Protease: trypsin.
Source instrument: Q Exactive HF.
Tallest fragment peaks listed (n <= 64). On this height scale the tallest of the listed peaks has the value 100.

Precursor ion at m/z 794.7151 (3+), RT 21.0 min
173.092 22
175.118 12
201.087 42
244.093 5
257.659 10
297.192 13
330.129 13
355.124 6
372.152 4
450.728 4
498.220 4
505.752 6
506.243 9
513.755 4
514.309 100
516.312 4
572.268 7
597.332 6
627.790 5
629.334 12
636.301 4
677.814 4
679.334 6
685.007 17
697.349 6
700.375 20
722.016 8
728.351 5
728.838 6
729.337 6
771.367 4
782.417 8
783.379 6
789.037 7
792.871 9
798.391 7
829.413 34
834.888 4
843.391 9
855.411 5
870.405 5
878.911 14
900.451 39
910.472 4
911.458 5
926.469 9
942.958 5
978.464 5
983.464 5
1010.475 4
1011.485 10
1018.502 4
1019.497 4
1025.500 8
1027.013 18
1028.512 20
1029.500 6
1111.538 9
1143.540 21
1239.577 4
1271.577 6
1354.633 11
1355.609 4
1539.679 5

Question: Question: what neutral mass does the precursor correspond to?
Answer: M = (m/z − 1.00728) × 3 = 2381.123 Da.

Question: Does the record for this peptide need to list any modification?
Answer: No, there is none to report.

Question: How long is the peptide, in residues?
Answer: Its length is 23 residues.

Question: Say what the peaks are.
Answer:
* 175.118 = y1+ +R
* 514.309 = y4+ +PNK
* 257.659 = y4++
* 629.334 = y5+ +D
* 700.375 = y6+ +A
* 829.413 = y7+ +E
* 900.451 = y8+ +A
* 450.728 = y8++
* 1028.512 = y9+ +Q
* 1143.540 = y10+ +D
* 572.268 = y10++
* 1271.577 = y11+ +Q
* 636.301 = y11++
* 728.838 = y13++ +GQ
* 792.871 = y15++ +GA
* 843.391 = y16++ +T
* 878.911 = y17++ +A
* 942.958 = y18++ +K
* 978.464 = y19++ +A
* 1027.013 = y20++ +P
* 685.007 = y20+++
* 201.087 = b2+ +AE
* 330.129 = b3+ +E
* 498.220 = b5+ +PA
* 697.349 = b7+ +KA
* 798.391 = b8+ +T
* 855.411 = b9+ +G
* 926.469 = b10+ +A
* 983.464 = b11+ +G
* 1111.538 = b12+ +Q
* 1239.577 = b13+ +Q
* 1354.633 = b14+ +D
* 677.814 = b14++
* 1011.485 = y9-NH3+
* 505.752 = y9-H2O++
* 506.243 = y9-NH3++
* 627.790 = y11-NH3++
* 834.888 = y16-NH3++
* 870.405 = y17-NH3++
* 1018.502 = y20-NH3++
* 679.334 = b7-H2O+
* 173.092 = a2+
* 789.037 = parent-NH3+++
* 244.093 = internal-QD
* 297.192 = internal-PAK
* 372.152 = internal-QQD
* 729.337 = y13++ iso1

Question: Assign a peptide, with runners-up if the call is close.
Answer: AEEPAKATGAGQQDQAEADPNKR, 99%